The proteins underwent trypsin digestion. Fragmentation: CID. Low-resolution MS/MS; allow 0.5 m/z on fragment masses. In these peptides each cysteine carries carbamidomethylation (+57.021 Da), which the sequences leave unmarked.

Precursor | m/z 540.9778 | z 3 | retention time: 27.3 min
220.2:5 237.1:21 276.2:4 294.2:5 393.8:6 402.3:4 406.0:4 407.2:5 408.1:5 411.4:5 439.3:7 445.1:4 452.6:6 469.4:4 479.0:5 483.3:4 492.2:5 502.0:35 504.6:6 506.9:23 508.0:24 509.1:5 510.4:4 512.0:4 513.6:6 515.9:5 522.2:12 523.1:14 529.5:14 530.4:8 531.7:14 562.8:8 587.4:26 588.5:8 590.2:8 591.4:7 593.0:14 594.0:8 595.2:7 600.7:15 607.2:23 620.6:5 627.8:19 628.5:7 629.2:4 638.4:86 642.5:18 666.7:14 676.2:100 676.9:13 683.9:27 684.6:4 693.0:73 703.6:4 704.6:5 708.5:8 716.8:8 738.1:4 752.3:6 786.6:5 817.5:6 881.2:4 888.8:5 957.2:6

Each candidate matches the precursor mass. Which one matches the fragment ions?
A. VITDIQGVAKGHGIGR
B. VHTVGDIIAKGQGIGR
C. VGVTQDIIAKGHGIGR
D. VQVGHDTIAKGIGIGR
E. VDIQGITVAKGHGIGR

Choose B, VHTVGDIIAKGQGIGR. b and y ions matched: 4 for A, 12 for B, 4 for C, 2 for D and 4 for E.

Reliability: 0.99
Marked peaks: 402.3 = y4, 587.4 = y6, 786.6 = y8, 393.8 = y8++, 506.9 = y10++, 593.0 = y12++, 642.5 = y13++, 693.0 = y14++, 508.0 = y15+++, 237.1 = b2, 638.4 = b13++, 683.9 = y14-H2O++, 588.5 = y6 isotope